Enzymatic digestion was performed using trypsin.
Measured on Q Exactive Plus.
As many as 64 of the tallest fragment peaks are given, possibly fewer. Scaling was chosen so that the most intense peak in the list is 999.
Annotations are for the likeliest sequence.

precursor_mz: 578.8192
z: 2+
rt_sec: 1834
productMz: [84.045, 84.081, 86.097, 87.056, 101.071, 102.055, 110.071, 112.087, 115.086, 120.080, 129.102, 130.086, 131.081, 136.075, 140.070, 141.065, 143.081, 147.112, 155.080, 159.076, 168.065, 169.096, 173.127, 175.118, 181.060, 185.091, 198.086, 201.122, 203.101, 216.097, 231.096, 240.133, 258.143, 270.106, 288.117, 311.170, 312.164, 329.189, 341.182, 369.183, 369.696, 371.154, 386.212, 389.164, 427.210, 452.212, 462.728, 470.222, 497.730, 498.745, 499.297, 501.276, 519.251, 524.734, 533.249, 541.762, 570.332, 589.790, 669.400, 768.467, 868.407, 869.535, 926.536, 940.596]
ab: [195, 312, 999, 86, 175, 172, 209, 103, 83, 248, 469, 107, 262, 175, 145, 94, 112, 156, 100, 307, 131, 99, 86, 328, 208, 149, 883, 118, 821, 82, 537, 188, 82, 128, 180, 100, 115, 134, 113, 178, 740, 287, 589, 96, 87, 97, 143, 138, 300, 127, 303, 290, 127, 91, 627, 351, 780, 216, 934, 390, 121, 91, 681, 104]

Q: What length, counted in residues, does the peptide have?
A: The peptide is 12 residues long.

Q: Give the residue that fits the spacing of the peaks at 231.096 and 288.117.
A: The spacing comes out at 57.021. That corresponds to glycine (G), residue mass 57.021.

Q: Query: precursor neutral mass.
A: 1155.624 Da, which is the difference m/z − 1.00728 multiplied by 2.

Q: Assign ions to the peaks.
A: 84.045 -> immonium E-H2O; 86.097 -> immonium L/I; 102.055 -> immonium E; 112.087 -> immonium R-NH3; 131.081 -> int. GT-CO; 141.065 -> int. GT-H2O; 155.080 -> int. GP; 159.076 -> int. GT; 173.127 -> int. TV-CO; 175.118 -> y1+; 201.122 -> int. TV; 203.101 -> a2+; 231.096 -> b2+; 240.133 -> int. GTV-H2O; 258.143 -> int. GTV; 270.106 -> b3-H2O+; 288.117 -> b3+; 312.164 -> y3-NH3+; 329.189 -> y3+; 369.183 -> y4-NH3+; 371.154 -> b4-H2O+; 386.212 -> y4+; 389.164 -> b4+; 470.222 -> b5-H2O+; 499.297 -> y5+; 570.332 -> y6+; 669.400 -> y7+; 768.467 -> y8+; 926.536 -> y10+

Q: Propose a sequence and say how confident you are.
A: TEGTVVAIGPGR
Confidence: 99%

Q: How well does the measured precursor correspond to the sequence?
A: Calculated m/z: 578.8197; error: -0.8 ppm.

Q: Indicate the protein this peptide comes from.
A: 20 kDa chaperonin, chloroplastic (PTTT1_LOCUS7215, A0A8J9SZJ8), residues 82 to 93.

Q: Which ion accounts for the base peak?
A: m/z 86.097, ion immonium L/I, the immonium ion of leucine or isoleucine.